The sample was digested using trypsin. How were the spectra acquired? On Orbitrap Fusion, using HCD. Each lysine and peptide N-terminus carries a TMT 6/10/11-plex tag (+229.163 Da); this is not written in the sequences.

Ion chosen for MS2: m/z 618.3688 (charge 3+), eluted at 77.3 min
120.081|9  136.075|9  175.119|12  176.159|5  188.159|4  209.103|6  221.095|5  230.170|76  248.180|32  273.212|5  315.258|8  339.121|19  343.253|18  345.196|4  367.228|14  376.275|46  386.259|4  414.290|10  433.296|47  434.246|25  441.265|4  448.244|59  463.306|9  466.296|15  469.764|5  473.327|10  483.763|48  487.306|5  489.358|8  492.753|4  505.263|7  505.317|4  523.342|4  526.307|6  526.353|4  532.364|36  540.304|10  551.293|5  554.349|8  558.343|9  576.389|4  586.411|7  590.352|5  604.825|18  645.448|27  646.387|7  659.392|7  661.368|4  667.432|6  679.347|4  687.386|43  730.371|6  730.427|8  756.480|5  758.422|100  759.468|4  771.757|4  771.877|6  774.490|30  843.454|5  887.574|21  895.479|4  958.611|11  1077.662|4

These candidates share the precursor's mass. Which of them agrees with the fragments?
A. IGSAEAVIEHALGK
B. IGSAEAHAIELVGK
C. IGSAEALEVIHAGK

Choice B (IGSAEAHAIELVGK). b and y ions with a match: 7 for A, 18 for B and 7 for C.

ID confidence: high, 99%
Fragment ions: 209.103: internal AH | 230.170: intact tag | 315.258: a1 | 343.253: b1 | 376.275: y1 | 433.296: y2 | 448.244: b7^2 | 483.763: b8^2 | 487.306: b3 | 532.364: y3 | 540.304: b9^2 | 558.343: b4 | 604.825: b10^2 | 645.448: y4 | 659.392: a5 | 661.368: b11^2 | 687.386: b5 | 730.427: a6 | 756.480: y5-H2O | 758.422: b6 | 774.490: y5 | 887.574: y6 | 895.479: b7 | 958.611: y7 | 1077.662: y8-H2O